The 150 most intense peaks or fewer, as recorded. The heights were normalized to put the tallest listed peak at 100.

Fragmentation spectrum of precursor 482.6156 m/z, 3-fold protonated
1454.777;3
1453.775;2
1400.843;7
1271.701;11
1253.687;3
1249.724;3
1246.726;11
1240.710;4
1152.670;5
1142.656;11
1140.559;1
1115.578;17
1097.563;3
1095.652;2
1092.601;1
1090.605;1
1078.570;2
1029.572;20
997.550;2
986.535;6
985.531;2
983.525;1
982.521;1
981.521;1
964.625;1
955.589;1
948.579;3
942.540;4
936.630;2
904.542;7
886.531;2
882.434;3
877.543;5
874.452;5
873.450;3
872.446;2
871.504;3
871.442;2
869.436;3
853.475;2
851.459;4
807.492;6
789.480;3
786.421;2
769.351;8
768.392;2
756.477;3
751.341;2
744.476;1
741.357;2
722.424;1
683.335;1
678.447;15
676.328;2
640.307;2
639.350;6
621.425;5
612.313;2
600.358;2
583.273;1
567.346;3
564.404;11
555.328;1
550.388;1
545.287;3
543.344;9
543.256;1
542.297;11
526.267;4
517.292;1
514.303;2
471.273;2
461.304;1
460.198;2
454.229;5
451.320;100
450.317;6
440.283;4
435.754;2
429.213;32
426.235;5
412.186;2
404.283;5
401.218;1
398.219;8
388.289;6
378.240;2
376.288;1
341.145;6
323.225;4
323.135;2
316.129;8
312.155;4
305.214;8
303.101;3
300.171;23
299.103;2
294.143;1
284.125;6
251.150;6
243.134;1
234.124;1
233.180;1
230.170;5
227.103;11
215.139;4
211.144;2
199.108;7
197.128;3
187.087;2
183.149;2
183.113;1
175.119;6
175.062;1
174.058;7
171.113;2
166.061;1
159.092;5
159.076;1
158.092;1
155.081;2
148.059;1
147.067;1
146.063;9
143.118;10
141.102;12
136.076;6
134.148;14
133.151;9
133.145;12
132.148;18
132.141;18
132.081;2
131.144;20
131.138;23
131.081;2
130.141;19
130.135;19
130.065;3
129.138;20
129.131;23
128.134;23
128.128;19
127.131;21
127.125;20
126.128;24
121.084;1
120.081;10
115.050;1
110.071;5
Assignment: IWEIPEGGLK[TMTpro] - secure, 99%
Modified residues: a TMTpro tag on K10
Molecular formula: C62[13C]7H109N13[15N]2O18
Calculated monoisotopic mass: 1444.8251 Da
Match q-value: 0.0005
Organism: Rattus norvegicus
Residues the ladder does not order: I1-W2
Annotation: 126.128 = tag reporter | 127.125 = tag reporter | 127.131 = tag reporter | 128.128 = tag reporter | 128.134 = tag reporter | 129.131 = tag reporter | 129.138 = tag reporter | 130.135 = tag reporter | 130.141 = tag reporter | 131.138 = tag reporter | 131.144 = tag reporter | 132.141 = tag reporter | 132.148 = tag reporter | 133.145 = tag reporter | 133.151 = tag reporter | 134.148 = tag reporter | 159.092 = imm(W) | 284.125 = int. PEG | 300.171 = b2+ | 305.214 = tag ion | 341.145 = int. PEGG | 401.218 = a3+ | 429.213 = b3+ | 451.320 = y1+ | 454.229 = int. PEGGL | 514.303 = a4+ | 526.267 = int. WEIP | 542.297 = b4+ | 564.404 = y2+ | 621.425 = y3+ | 639.350 = b5+ | 678.447 = y4+ | 768.392 = b6+ | 789.480 = y5-H2O+ | 807.492 = y5+ | 882.434 = b8+ | 886.531 = y6-H2O+ | 904.542 = y6+

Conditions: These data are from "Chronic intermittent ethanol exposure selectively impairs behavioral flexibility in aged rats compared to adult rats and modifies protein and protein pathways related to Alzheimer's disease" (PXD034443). The material is from Rattus norvegicus. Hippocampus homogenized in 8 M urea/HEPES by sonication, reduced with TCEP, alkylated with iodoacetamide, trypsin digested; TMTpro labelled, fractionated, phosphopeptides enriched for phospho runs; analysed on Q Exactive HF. The protein sample was treated with trypsin for digestion. MS/MS acquired on Q Exactive HF.